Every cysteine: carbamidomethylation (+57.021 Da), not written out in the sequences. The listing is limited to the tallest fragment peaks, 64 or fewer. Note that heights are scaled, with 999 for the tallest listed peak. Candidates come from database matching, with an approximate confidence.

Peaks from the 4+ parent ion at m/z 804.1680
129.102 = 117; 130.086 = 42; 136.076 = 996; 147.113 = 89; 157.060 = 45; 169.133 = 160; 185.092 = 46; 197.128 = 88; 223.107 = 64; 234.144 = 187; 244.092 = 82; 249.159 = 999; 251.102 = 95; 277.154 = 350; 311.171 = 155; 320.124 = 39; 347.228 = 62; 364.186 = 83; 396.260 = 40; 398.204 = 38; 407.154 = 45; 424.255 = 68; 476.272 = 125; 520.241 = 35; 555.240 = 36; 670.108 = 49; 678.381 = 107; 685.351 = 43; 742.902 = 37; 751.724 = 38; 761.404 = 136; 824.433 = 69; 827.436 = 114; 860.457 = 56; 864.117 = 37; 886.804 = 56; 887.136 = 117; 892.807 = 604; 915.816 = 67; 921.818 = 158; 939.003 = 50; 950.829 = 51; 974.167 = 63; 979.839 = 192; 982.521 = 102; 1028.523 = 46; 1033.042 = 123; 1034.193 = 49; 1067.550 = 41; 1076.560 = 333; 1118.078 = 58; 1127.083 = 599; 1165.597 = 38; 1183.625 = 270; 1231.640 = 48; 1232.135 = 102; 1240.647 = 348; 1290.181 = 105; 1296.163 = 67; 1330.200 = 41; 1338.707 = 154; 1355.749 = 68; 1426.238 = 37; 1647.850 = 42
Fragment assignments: 147.113 y1 +K, 234.144 y2 +S, 347.228 y3 +L, 476.272 y4 +E, 761.404 y7 +GID, 1355.749 y12, 678.381 y12++, 742.902 y13++ +E, 1647.850 y14 +Y, 824.433 y14++, 939.003 y16++ +TK, 982.521 y17++ +S, 1033.042 y18++ +T, 1076.560 y19++ +S, 1127.083 y20++ +T, 751.724 y20+++, 1183.625 y21++ +L, 1240.647 y22++ +N, 827.436 y22+++, 1290.181 y23++ +V, 860.457 y23+++, 1338.707 y24++ +P, 892.807 y24+++, 921.818 y25+++ +S, 950.829 y26+++ +S, 979.839 y27+++ +S, 1034.193 y28+++ +Y, 277.154 b2 +IY, 364.186 b3 +S, 129.102 y1-H2O, 130.086 y1-NH3, 1067.550 y19-H2O++, 1118.078 y20-H2O++, 1231.640 y22-H2O++, 1232.135 y22-NH3++, 1330.200 y24-NH3++, 520.241 b5-H2O, 249.159 a2, 169.133 internal-PV-CO, 185.092 internal-SP, 197.128 internal-PV, 223.107 internal-YS-CO, 251.102 internal-YS, 311.171 internal-PVN, 398.204 internal-SPVN, 424.255 internal-PVNL, 136.076 Imm-Y
Leading candidate: IYSSSPVNLTSTSTKYEPIRLDGIDELSK (almost certain)
Molecular formula: C141H229N35O50
Mass error: -0.7 ppm
Intensity explained: 90%
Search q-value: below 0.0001
Protein's organism: Trichoplusia ni

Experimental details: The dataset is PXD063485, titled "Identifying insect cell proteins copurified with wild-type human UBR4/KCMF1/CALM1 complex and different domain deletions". Taxon: Trichoplusia ni. Experimental condition: strain: High Five cells; material: purified recombinant human UBR4/KCMF1/CALM1 complex with copurified insect proteins; extract: HisTrap affinity and size-exclusion purification. Protease for the digest: trypsin. The fragmentation method was HCD, and the measurements were made on Orbitrap Exploris 480.